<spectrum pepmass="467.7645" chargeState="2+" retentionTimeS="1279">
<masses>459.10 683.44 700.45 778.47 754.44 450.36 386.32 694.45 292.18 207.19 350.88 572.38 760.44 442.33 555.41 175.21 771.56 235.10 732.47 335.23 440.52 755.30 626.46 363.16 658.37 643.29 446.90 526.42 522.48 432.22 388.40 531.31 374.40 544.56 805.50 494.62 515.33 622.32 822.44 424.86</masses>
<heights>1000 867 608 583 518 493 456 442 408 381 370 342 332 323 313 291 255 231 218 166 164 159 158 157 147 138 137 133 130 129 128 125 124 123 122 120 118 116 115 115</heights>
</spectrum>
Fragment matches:
- y1 +R, 175.21
- y3 +GR, 388.40
- y5 +LA, 572.38
- y6 +A, 643.29
- y7 +G, 700.45
- y7²⁺, 350.88
- y8 +A, 771.56
- y8²⁺, 386.32
- b2 +YA, 235.10
- b3 +G, 292.18
- b4 +A, 363.16
- b8, 760.44
- a2, 207.19
- a4, 335.23
- a8, 732.47
- precursor-H2O²⁺, 459.10
Possible sequences: {"YAGALAGRR": "99%"}
PTMs: none; Theoretical neutral mass: 933.5144 Da; Error: -0.0 ppm; Bonds covered: 6 of 8; Neutral mass: 933.514 Da; Order not shown by the fragments: L5-A6, G7-R8

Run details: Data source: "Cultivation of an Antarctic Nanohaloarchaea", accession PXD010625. Sample details: run type: fraction series; organism: Candidatus Nanohaloarchaeum antarcticus with Halorubrum lacusprofundi (enrichment co-culture); material: cells (whole cell protein extract); extract: SDS-PAGE gel slice, in-gel trypsin digest; fraction: gel slice 52-95 kDa. Enzyme used for proteolysis: trypsin. Spectra from Orbitrap Fusion Lumos. MS2 resolution: low (0.5 m/z tolerance).